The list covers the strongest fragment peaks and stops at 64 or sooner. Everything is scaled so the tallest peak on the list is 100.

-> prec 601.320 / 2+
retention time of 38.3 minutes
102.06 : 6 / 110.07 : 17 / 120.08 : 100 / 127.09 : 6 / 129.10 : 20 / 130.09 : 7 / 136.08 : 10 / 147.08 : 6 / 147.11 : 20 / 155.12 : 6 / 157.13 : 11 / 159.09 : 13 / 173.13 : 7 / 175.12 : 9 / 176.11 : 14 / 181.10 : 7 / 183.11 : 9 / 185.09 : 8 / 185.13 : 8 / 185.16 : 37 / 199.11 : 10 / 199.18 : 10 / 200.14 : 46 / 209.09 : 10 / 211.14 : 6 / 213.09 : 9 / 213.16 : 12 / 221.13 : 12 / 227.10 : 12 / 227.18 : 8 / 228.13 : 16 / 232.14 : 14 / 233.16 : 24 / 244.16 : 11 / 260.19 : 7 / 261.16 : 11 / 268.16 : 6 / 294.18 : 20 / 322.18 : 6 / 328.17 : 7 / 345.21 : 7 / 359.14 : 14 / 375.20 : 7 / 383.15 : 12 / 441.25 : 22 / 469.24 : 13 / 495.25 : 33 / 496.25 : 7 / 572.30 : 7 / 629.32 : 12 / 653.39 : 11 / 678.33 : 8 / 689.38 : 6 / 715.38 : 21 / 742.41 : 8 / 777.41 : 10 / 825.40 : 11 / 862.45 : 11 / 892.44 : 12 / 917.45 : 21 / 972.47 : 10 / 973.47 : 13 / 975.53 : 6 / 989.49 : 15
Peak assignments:
147.11  y1 +K
244.16  y2 +P
345.21  y3 +T
715.38  y6 +LPC(+57.02)
862.45  y7 +F
975.53  y8 +L
227.10  b2 +EP
129.10  y1-H2O
130.09  y1-NH3
209.09  b2-H2O
322.18  b3-H2O
469.24  b4-H2O
102.06  a1
199.11  a2
359.14  PC(+57.02)T internal
120.08  immonium F
Peptide call: EPLFLPC(+57.02)TPK
Estimated probability: 0.99
Theoretical neutral mass: 1200.6213 Da; Residues the ladder does not order: E1-P2, L5-C7

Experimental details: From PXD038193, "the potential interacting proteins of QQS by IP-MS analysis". Species of origin: Arabidopsis thaliana. The sample: material: anthers; time: flower stage 12-15; genotype: QQS overexpression (35S:QQS-Flag); extract: anti-FLAG immunoprecipitation. Digestion protease: trypsin. Setup: LTQ, HCD.